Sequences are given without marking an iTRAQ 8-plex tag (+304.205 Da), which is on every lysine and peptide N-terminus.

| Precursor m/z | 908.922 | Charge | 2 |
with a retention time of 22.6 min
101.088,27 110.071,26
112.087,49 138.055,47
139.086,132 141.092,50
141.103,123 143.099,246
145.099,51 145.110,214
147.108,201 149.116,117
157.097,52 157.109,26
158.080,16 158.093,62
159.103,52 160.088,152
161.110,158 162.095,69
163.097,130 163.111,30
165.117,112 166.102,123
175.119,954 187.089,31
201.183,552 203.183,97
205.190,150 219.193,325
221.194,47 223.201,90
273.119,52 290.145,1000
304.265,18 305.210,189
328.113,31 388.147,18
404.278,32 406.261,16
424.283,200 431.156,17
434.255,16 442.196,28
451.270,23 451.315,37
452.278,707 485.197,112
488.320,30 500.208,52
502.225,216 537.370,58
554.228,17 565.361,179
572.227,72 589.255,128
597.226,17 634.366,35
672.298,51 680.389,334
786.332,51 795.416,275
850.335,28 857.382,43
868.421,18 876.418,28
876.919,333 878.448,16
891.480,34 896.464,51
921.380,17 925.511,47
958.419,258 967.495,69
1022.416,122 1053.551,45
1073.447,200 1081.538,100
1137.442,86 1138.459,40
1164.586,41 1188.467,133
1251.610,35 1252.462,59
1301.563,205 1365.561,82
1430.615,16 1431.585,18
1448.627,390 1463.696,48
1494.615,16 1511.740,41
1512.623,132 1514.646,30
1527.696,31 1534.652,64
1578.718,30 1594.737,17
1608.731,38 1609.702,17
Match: FLDDTANM(+15.99)SPDDR 99%
PTMs: oxidation on M8
Formula: C68[13C]7H117N20[15N]O29S
Bonds covered: 11 of 12
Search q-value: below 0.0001
Identified fragments: {"y1+": 175.119, "y2+": 290.145, "y4+": 502.225, "y5+": 589.255, "y7+": 850.335, "y8+": 921.380, "y9+": 1022.416, "y10+": 1137.442, "y11+": 1252.462, "y12+": 1365.561, "b1+": 452.278, "b2+": 565.361, "b3+": 680.389, "b4+": 795.416, "b5+": 896.464, "b6+": 967.495, "b7+": 1081.538, "b11+": 1527.696, "y1-H2O+": 157.109, "y1-NH3+": 158.093, "y2-NH3+": 273.119, "y3-NH3+": 388.147, "y4-NH3+": 485.197, "y5-NH3+": 572.227, "y7-CH4SO+": 786.332, "y9-CH4SO+": 958.419, "y10-CH4SO+": 1073.447, "y11-CH4SO+": 1188.467, "y12-CH4SO+": 1301.563, "b5-H2O+": 878.448, "b8-CH4SO+": 1164.586, "b9-CH4SO+": 1251.610, "b11-CH4SO+": 1463.696, "b12-CH4SO+": 1578.718, "a1+": 424.283, "a2+": 537.370, "a7+": 1053.551, "precursor-CH4SO++": 876.919, "internal PDD": 328.113, "imm. R-NH3": 112.087, "cleaved tag": 305.210}

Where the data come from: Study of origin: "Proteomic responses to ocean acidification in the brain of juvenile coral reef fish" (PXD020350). The biological material was derived from Acanthochromis polyacanthus. Conditions of this sample: material: whole brain; time: juvenile, 5 weeks old; extract: protein, tryptic peptides, SCX fractionated; mixed channels: control and elevated CO2 (short-term, long-term, inter-generational) for sensitive and tolerant parental phenotypes. Proteins were subjected to digestion with trypsin. The mass spectrometer used for acquisition was Q Exactive HF.